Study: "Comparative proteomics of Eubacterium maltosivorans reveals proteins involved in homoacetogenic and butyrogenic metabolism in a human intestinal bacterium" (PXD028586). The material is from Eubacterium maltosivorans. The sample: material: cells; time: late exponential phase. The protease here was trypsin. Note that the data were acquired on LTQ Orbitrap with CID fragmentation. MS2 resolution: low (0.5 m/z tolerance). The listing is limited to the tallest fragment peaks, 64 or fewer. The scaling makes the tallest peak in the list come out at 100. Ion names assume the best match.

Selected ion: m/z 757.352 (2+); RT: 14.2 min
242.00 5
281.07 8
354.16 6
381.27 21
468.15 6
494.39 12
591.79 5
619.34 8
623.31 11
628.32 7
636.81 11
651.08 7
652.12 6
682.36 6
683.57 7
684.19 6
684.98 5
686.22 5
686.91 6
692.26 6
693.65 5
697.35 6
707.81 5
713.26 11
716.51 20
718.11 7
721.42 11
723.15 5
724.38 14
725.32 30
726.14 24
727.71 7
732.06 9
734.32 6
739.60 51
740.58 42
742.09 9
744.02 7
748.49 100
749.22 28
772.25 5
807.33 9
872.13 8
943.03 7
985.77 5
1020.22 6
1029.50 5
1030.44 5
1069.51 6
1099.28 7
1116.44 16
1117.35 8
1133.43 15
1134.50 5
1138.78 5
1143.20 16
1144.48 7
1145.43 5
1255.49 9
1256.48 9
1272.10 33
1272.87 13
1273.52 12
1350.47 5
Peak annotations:
  748.49 prec-H2O(2+)
  749.22 prec-NH3(2+)
  381.27 y3
  1116.44 b10-NH3
  1133.43 b10
  724.38 y6
  494.39 y4
  623.31 y5
  636.81 y11(2+)
  1255.49 y11-NH3
  1256.48 y11-NH3 iso1
  1117.35 b10-NH3 iso1
  354.16 b3-NH3
  468.15 b4-NH3
  1134.50 b10 iso1
  1350.47 b12-NH3
  772.25 b7-H2O
  242.00 b2
  1029.50 y9
Peptide: LQENGTM[Oxidation]TEISM[Oxidation]K (99%)
Mods: oxidation on M7 and oxidation on M12
Formula: C60H104N16O25S2
Bonds covered: 6 of 12
Neutral mass: 1512.689 Da
Stretches of unproven order: L1-Q2, E3-N4, G5-M7, S11-K13